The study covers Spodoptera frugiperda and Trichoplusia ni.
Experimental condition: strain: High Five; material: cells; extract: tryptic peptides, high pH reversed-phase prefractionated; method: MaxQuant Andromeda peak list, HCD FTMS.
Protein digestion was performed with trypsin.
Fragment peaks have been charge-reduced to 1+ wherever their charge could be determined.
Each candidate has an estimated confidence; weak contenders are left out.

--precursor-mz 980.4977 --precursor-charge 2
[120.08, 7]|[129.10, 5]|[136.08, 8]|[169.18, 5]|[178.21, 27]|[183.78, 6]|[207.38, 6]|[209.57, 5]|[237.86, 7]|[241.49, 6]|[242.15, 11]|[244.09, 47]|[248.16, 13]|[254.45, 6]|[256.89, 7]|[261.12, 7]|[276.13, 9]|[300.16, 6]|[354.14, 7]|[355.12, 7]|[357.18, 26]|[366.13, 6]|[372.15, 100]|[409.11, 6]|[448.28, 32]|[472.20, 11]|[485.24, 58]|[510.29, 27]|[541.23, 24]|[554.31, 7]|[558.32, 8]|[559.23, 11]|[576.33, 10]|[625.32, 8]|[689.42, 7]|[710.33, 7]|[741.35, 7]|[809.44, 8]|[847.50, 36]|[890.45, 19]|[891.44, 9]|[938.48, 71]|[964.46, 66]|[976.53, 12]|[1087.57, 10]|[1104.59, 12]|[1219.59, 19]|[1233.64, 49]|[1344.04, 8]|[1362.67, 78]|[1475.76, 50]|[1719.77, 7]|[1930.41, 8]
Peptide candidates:
1) NEQLLEEQEGTIQTVTK: very strong
Elemental formula: C82H138N22O33
Monoisotopic mass: 1958.9797 Da
Explained intensity: 55%
Backbone bonds with an ion: 12 of 16
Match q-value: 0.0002
From protein: Coiled-coil domain-containing protein 97 (LOC113497170, A0A7E5VVS6)
Residues: 189-205
Organism: Trichoplusia ni
Neutral mass: 1958.981 Da
Residues whose order the peaks leave open: N1-E2, G10-T11, T14-V15, T16-K17
Identified fragments:
- 248.16: y2
- 448.28: y4
- 576.33: y5
- 689.42: y6
- 847.50: y8
- 976.53: y9
- 1104.59: y10
- 1233.64: y11
- 1362.67: y12
- 1475.76: y13
- 244.09: b2
- 372.15: b3
- 485.24: b4
- 129.10: y1-H2O
- 558.32: y5-H2O
- 1087.57: y10-NH3
- 354.14: b3-H2O
- 355.12: b3-NH3
- 710.33: b6-NH3
- 242.15: internal QL